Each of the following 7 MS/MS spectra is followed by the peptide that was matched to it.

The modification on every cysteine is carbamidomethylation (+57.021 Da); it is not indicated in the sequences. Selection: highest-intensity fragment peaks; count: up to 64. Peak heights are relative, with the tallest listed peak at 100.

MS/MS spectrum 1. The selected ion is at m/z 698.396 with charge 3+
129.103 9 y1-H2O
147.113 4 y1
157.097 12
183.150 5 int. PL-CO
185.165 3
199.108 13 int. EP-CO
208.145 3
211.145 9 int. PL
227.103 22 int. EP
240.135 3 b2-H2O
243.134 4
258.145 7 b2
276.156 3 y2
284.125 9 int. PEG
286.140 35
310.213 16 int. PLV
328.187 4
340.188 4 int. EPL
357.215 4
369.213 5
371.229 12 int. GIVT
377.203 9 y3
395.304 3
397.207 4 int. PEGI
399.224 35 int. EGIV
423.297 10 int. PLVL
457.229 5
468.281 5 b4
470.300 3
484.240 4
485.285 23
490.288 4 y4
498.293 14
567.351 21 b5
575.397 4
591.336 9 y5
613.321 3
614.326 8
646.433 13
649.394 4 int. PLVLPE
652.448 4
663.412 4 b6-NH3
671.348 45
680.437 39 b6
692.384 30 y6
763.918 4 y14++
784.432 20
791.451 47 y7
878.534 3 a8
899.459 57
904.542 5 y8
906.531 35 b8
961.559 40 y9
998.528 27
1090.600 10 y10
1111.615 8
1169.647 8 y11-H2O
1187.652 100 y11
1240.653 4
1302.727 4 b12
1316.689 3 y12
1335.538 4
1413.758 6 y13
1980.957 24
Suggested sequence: KEPLVLPEPEGIVTTLTEK, very strong
Calculated monoisotopic mass: 2092.1667 Da

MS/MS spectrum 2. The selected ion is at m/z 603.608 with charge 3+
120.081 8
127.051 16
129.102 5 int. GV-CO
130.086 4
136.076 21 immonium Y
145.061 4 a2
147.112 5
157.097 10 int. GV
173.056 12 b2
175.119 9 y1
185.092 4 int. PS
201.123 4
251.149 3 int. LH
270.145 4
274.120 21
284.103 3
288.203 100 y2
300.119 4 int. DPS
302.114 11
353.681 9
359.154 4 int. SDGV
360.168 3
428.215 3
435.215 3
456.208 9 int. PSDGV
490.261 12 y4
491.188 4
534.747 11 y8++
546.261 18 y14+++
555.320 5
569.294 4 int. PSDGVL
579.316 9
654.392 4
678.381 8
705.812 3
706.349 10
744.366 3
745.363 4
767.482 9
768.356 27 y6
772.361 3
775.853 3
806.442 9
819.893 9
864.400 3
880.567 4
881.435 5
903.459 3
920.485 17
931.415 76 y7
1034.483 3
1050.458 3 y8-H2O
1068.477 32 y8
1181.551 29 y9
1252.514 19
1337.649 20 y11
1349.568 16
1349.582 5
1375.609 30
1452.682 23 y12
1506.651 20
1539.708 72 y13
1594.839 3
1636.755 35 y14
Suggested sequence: GDPSDGVLHYYDSDIR, very strong
Calculated monoisotopic mass: 1807.8013 Da

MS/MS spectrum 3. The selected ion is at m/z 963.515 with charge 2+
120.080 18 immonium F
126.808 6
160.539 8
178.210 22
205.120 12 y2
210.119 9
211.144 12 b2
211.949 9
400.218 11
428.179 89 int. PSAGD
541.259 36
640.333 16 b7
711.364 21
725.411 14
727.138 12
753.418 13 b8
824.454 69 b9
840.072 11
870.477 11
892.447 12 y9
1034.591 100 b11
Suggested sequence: LPDVTGGLAPLPSAGDLFSV, strong
Calculated monoisotopic mass: 1925.0146 Da

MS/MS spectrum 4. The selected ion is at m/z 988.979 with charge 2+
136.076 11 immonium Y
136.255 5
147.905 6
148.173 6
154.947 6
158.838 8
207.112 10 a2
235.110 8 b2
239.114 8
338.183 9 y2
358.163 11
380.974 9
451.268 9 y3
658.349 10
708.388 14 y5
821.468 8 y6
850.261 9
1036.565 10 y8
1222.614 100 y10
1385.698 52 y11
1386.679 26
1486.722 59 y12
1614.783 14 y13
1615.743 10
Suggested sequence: AYQQTYGENTIWALYR, very strong
Calculated monoisotopic mass: 1975.9428 Da

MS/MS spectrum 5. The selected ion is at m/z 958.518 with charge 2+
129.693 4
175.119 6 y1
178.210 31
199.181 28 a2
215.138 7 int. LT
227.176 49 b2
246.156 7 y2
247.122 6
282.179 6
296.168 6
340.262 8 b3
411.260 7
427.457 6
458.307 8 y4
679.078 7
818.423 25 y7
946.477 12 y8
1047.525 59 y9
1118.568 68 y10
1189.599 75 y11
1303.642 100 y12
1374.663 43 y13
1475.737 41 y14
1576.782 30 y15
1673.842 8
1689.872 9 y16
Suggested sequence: ILLTTANAATQACEVIAR, very strong
Calculated monoisotopic mass: 1915.0197 Da

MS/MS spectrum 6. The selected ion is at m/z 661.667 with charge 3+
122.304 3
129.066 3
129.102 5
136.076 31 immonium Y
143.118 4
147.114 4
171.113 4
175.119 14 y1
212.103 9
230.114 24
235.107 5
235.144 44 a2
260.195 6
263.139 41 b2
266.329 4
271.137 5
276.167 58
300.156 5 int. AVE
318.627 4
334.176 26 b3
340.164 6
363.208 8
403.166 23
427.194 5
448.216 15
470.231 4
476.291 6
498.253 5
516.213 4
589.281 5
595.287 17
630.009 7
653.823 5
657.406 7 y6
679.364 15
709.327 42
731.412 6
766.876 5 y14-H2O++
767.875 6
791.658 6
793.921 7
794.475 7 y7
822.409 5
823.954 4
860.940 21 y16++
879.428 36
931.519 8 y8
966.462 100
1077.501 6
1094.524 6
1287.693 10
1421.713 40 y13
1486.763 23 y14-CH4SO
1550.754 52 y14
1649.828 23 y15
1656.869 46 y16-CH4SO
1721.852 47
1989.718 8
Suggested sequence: VYAVEASNM(+15.99)AHHAQALVR, strong
Calculated monoisotopic mass: 1981.9792 Da

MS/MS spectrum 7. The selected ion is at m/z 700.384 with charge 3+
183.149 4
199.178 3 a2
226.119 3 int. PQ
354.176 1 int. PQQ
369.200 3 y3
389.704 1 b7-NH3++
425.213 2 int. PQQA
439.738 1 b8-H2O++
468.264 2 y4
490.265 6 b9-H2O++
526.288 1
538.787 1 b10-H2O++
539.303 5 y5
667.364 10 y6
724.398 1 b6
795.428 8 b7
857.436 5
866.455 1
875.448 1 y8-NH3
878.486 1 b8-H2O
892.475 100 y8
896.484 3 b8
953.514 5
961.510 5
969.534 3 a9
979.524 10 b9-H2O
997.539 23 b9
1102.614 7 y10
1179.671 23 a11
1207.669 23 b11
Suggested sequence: LIDRPEATTPIPQQAVHGR, very strong
Calculated monoisotopic mass: 2098.1283 Da

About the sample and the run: Species in the dataset: Spodoptera frugiperda and Trichoplusia ni. The peptides result from digestion with trypsin. Charge deconvolution was applied to those fragments whose charge was readable.